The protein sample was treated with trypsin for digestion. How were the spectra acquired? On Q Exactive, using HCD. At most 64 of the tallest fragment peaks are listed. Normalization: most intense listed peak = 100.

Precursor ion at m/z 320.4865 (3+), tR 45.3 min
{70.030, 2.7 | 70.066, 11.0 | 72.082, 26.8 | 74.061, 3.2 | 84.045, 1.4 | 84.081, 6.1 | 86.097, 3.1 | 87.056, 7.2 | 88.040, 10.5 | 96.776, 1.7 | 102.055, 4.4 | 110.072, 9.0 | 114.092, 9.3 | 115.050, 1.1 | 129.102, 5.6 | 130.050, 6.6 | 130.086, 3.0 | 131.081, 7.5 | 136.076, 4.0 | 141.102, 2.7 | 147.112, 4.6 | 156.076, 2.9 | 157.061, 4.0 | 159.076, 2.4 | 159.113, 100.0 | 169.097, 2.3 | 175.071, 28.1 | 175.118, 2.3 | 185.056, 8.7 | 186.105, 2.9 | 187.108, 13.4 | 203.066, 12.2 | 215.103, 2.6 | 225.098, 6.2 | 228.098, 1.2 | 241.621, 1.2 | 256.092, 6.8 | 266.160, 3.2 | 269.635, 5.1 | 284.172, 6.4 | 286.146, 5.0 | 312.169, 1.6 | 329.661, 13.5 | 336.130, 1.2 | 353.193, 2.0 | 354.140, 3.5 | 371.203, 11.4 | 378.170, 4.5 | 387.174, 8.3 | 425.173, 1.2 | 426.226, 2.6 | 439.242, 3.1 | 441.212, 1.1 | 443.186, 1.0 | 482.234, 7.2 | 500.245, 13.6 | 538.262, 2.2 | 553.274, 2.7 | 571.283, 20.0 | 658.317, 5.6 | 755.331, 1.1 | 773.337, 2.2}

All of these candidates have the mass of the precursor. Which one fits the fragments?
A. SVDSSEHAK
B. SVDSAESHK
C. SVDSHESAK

Which one? B, SVDSAESHK.

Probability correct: 0.99
Assigned peaks:
  159.113 a_2
  175.071 DS-CO internal
  72.082 immonium V
  571.283 y_5
  500.245 y_4
  329.661 y_6++
  187.108 b_2
  203.066 DS internal
  371.203 y_3
  88.040 immonium D
  110.072 immonium H
  185.056 DS-H2O internal
  387.174 y_7++
  131.081 SA-CO internal
  482.234 y_4-H2O
  284.172 y_2
  225.098 SH internal
  84.081 immonium K-NH3
  129.102 y_1-H2O
  658.317 y_6
  286.146 y_5++
  147.112 y_1
  378.170 y_7-H2O++
  102.055 immonium E
  354.140 ESH internal
  74.061 y_1++
  266.160 y_2-H2O
  130.086 y_1-NH3
  186.105 y_3++
  553.274 y_5-H2O
  215.103 VD internal
  159.076 SA internal
  169.097 b_2-H2O
  773.337 y_7
  353.193 y_3-H2O
  84.045 immonium E-H2O
  336.130 ESH-H2O internal
  241.621 y_4-H2O++
  755.331 y_7-H2O